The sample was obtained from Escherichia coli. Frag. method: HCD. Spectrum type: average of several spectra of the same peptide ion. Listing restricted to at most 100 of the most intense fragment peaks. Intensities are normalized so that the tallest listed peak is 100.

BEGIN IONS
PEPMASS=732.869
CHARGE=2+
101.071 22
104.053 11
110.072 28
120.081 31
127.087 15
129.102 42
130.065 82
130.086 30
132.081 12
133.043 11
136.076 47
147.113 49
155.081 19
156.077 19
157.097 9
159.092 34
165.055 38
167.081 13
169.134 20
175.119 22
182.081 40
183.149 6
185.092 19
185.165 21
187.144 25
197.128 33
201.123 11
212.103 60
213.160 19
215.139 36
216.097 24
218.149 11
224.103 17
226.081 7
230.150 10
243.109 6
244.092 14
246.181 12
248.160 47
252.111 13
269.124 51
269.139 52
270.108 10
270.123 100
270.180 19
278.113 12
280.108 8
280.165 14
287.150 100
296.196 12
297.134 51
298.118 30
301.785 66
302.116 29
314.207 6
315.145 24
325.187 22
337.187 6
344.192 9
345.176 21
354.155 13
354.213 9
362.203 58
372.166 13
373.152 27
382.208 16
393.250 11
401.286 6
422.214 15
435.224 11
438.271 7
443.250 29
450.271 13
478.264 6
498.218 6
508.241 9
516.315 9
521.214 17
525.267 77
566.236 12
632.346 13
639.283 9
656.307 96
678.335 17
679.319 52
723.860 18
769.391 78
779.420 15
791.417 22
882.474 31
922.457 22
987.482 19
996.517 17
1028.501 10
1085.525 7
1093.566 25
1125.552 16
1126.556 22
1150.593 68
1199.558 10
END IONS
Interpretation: QWGPNLLMYNTK, probability 0.99
Molecular formula: C67H101N17O18S | Matched intensity: 55% | From protein: Bifunctional polyhydroxybutyrate synthase / ABC transporter periplasmic binding protein (ydcS, P76108) | Taxon: Escherichia coli
Ions assigned:
101.071	a1
104.053	immonium M
127.087	int(GP-CO)
129.102	y1-H2O
130.086	y1-NH3
136.076	immonium Y
147.113	y1
155.081	int(GP)
159.092	immonium W
212.103	int(PN)
216.097	int(NT)
230.150	y2-H2O
248.160	y2
269.124	int(GPN)
278.113	int(YN)
287.150	a2
297.134	b2-H2O
298.118	b2-NH3
315.145	b2
325.187	int(PNL)
344.192	y3-H2O
345.176	y3-NH3
354.155	b3-H2O
362.203	y3
372.166	b3
382.208	int(GPNL)
438.271	int(PNLL)
508.241	y4-NH3
525.267	y4
566.236	b5-NH3
639.283	y5-NH3
656.307	y5
678.335	b6-H2O
679.319	b6-NH3
723.860	parent-H2O++
769.391	y6
791.417	b7-H2O
882.474	y7
922.457	b8-H2O
996.517	y8
1085.525	b9-H2O
1093.566	y9
1150.593	y10
1199.558	b10-H2O